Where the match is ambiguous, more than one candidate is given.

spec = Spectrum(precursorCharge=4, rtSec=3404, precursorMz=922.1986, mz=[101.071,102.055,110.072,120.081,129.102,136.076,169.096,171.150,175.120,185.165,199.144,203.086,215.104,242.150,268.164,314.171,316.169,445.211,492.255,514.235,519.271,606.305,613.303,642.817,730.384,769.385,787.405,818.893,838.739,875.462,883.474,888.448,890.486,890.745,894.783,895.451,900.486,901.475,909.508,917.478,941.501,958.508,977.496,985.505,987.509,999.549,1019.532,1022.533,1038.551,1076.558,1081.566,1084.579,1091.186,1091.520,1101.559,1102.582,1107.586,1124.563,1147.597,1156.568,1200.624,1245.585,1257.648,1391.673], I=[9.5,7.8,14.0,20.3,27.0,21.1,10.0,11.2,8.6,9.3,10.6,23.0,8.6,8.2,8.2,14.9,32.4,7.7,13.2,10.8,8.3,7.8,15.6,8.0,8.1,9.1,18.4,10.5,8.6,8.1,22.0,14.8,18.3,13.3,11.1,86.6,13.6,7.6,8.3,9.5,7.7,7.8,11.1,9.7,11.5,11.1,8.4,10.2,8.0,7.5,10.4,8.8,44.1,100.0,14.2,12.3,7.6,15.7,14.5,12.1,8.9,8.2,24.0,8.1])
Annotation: y1 = 175.120, y4 = 492.255, y8 = 1019.532, y10 = 1147.597, y28^3 = 1091.186, b2 = 203.086, b3 = 316.169, imm(E) = 102.055, imm(H) = 110.072, imm(Y) = 136.076, y28^3 iso1 = 1091.520
Assignment: AMLVPDEIVNDMVRGWLSEMDHGAWLLDGYPR
Confidence: 90%
Modifications: none | Molecular formula: C164H249N43O48S3 | Precursor error: +3.4 ppm | Matched intensity: 30% | Cleavages seen: 7 of 31 | Source protein: Adenylate kinase (adk, B2UQN1) | Location: 60-91 | Precursor neutral mass: 3684.765 Da

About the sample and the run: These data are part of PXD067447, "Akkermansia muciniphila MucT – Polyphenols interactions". Sample: Akkermansia muciniphila ATCC BAA-835. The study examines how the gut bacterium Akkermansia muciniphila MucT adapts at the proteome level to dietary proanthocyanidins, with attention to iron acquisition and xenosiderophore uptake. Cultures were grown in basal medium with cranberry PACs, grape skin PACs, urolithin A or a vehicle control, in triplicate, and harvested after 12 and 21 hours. Sample details: strain: MucT (ATCC BAA-835); material: cells; medium: basal medium; treatment: vehicle control; time: 12 h. The protease here was trypsin. Tandem mass spectra were obtained on Orbitrap Exploris 480 by means of HCD fragmentation.